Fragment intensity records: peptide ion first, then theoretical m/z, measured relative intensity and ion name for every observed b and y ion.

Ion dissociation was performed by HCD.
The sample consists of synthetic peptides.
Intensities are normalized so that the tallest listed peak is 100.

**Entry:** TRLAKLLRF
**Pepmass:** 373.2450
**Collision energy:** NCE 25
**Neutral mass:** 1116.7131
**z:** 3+
m/z	Rel. Int. [%]	label
435.2714	100	y3
548.3555	90	y4
442.2773	69	b4
570.3722	56	b5
342.2318	27	b6^2
274.6814	18	y4^2
371.2401	16	b3
322.1874	12	y2
258.1561	9	b2
338.7289	8	y5^2
676.4504	8	y5
285.6897	6	b5^2
166.0863	4	y1
430.7895	2	y7^2
374.2474	1	y6^2
508.8400	1	y8^2

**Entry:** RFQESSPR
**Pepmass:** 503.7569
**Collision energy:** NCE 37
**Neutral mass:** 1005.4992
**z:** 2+
m/z	Rel. Int. [%]	label
850.4053	100	y7
735.3420	91	b6
175.1190	64	y1
446.2358	53	y4
703.3369	40	y6
561.2780	27	b4
272.1717	24	y2
575.2784	12	y5
648.3100	9	b5
432.2354	8	b3

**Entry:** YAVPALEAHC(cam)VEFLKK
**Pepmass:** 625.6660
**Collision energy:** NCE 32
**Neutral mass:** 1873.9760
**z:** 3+
m/z	Rel. Int. [%]	label
771.4109	100	y13^2
235.1077	88	b2
722.8845	16	y12^2
687.3659	14	y11^2
820.9451	12	y14^2
275.2078	11	y2
1060.5608	10	y8
923.5019	9	y7
1131.5979	9	y9
147.1128	7	y1
334.1761	7	b3
1260.6405	6	y10
535.3602	5	y4
388.2918	4	y3
664.4028	4	y5
530.7841	3	y8^2
566.3026	3	y9^2
630.8239	3	y10^2
856.4636	3	y15^2
1373.7246	2	y11
1444.7617	2	y12

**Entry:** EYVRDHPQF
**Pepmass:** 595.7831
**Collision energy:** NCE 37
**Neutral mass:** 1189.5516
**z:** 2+
m/z	Rel. Int. [%]	label
800.3686	100	b6
663.3097	51	b5
391.1976	26	y3
400.6879	10	b6^2
294.1448	9	y2
513.2436	8	b8^2
449.2143	7	b7^2
293.1132	5	b2
548.2827	5	b4
898.4530	5	y7
166.0863	2	y1
799.3846	2	y6
531.2618	1	y8^2

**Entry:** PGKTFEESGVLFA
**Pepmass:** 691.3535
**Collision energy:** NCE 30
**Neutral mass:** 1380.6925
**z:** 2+
m/z	Rel. Int. [%]	label
237.1234	100	y2
1032.4996	67	b10
1145.5837	59	b11
516.7535	26	b10^2
933.4312	19	b9
573.2955	17	b11^2
789.3777	17	b7
660.3351	15	b6
283.1765	14	b3
467.2193	12	b9^2
350.2074	11	y3
531.2925	7	b5
646.8297	6	b12^2
384.2242	5	b4
876.4098	5	b8
155.0815	1	b2

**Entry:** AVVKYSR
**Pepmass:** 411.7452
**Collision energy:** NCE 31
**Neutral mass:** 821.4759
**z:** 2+
m/z	Rel. Int. [%]	label
652.3777	100	y5
553.3093	85	y4
425.2143	63	y3
171.1128	45	b2
326.6925	25	y5^2
175.1190	20	y1
277.1583	16	y4^2
262.1510	8	y2
376.2267	8	y6^2
751.4461	4	y6
270.1812	2	b3

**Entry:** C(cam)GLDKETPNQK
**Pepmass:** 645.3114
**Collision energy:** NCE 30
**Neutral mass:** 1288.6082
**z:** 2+
m/z	Rel. Int. [%]	label
486.2671	100	y4
804.3557	100	b7
218.0594	83	b2
331.1435	83	b3
959.4792	83	y8
147.1128	67	y1
446.1704	67	b4
844.4523	67	y7
587.3148	50	y5
275.1714	33	y2
422.7298	33	y7^2
565.2960	33	y10^2
703.3079	33	b6
716.3574	33	y6
1015.4513	33	b9
1143.5099	33	b10

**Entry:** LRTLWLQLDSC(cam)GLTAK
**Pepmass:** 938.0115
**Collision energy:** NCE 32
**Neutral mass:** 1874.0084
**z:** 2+
m/z	Rel. Int. [%]	label
1139.6571	100	b9
319.1976	71	y3
147.1128	62	y1
736.3658	57	y7
1443.7413	57	b12
911.5461	49	b7
1556.8253	38	b13
218.1499	35	y2
670.4035	31	b5
783.4875	31	b6
1024.6302	30	b8
1386.7198	16	b11
851.3928	15	y8
829.4402	14	b14^2
1226.6892	14	b10
1657.8730	14	b14
964.4768	13	y9
1205.6195	12	y11
432.2816	10	y4
484.3242	10	b4
489.3031	10	y5
1092.5354	10	y10
1391.6987	10	y12
270.1924	9	b2
722.3743	9	b12^2
778.9163	8	b13^2

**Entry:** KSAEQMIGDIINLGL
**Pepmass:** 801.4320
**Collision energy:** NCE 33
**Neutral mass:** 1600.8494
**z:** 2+
m/z	Rel. Int. [%]	label
1073.5295	100	b10
960.4455	81	b9
788.3971	48	b7
707.3740	35	b13^2
1186.6136	35	b11
480.7264	34	b9^2
302.2074	33	y3
675.3130	31	b6
189.1234	27	y2
1300.6566	27	b12
537.2684	19	b10^2
132.1019	16	y1
544.2725	13	b5
394.7022	10	b7^2
416.2504	9	y4
845.4186	9	b8
593.8105	7	b11^2
650.8319	7	b12^2
216.1343	4	b2
287.1714	3	b3
423.2129	2	b8^2
642.4185	2	y6
735.8847	2	b14^2
814.4669	2	y8

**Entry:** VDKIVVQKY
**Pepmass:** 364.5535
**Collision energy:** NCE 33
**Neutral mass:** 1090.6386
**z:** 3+
m/z	Rel. Int. [%]	label
310.1761	100	y2
456.2816	66	b4
537.3031	28	y4
636.3715	28	y5
343.1976	26	b3
555.3501	26	b5
182.0812	21	y1
749.4556	14	y6
438.2347	12	y3
215.1026	6	b2
496.7924	3	y8^2

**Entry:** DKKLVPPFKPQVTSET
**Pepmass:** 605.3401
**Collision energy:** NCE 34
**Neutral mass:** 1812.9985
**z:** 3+
m/z	Rel. Int. [%]	label
120.0655	100	y1
584.3766	51	b5
244.1292	18	b2
485.3082	17	b4
372.2242	14	b3
341.2183	10	b6^2
249.1081	6	y2
389.7447	4	b7^2
336.1401	3	y3
639.8821	3	b11^2
681.4294	3	b6
689.4163	3	b12^2
739.9401	3	b13^2
783.4561	3	b14^2
847.9774	3	b15^2
925.5505	3	b8
292.6920	2	b5^2
463.2789	2	b8^2
615.8219	2	y11^2
437.1878	1	y4

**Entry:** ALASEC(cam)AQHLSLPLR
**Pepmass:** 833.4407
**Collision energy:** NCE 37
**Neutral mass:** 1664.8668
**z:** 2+
m/z	Rel. Int. [%]	label
835.5148	100	y7
185.1284	88	b2
585.3719	87	y5
385.2558	80	y3
698.4559	75	y6
1034.6106	62	y9
1194.6412	62	y10
963.5734	52	y8
175.1190	47	y1
1410.7158	44	y12
1481.7529	37	y13
1323.6838	31	y11
256.1656	25	b3
498.3398	19	y4
597.8242	18	y10^2
741.3801	10	y13^2
968.4254	10	b9
343.1976	3	b4

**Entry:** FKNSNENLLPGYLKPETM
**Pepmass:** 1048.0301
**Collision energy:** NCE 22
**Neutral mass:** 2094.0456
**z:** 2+
m/z	Rel. Int. [%]	label
1035.5179	100	y9
1060.5422	77	b9
477.2014	38	y4
605.2963	15	y5
922.9807	15	b16^2
1618.8588	15	b14
947.4581	8	b8
973.5045	8	b17^2
1148.6021	8	y10